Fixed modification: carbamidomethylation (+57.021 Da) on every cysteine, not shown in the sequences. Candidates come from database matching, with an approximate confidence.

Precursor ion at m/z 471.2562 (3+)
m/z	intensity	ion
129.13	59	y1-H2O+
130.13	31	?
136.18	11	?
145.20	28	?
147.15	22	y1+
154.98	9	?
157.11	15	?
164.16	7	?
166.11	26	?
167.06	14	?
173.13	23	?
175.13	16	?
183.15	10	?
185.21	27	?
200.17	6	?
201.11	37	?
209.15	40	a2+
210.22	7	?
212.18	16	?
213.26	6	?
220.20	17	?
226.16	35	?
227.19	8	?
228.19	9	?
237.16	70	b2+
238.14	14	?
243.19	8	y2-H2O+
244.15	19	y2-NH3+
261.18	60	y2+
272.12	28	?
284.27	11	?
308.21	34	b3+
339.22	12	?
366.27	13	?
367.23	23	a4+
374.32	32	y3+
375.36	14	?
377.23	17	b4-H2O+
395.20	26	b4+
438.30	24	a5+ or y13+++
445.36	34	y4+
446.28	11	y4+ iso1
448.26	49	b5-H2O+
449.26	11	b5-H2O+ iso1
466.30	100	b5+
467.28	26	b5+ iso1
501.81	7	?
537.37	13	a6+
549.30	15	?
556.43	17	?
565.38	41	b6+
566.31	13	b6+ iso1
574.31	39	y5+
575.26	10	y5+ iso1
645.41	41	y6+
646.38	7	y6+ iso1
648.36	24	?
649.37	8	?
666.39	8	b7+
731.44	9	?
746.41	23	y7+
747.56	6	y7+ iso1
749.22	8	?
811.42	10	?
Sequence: VHASAVTTAEALNK
Confidence: 99%
Runners-up: none
Elemental formula: C60H102N18O21
Monoisotopic mass: 1410.7467 Da
Precursor mass error: +0.1 ppm
Share of listed intensity explained: 61%
Backbone bonds with an ion: 12 of 13
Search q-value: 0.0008
Measured neutral mass: 1410.747 Da
Order taken from the database: V1-H2

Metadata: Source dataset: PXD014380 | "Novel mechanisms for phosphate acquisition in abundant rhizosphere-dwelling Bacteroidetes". Material from Flavobacterium sp. 316 was analysed. Sample details: strain: DSM2064 (UW101); treatment: phosphate replete; dose: 1.4 mM KH2PO4; medium: Minimal A medium with glucose. The enzyme used for digestion was trypsin. MS used: Orbitrap Fusion ETD. Low-resolution MS/MS; allow 0.5 m/z on fragment masses.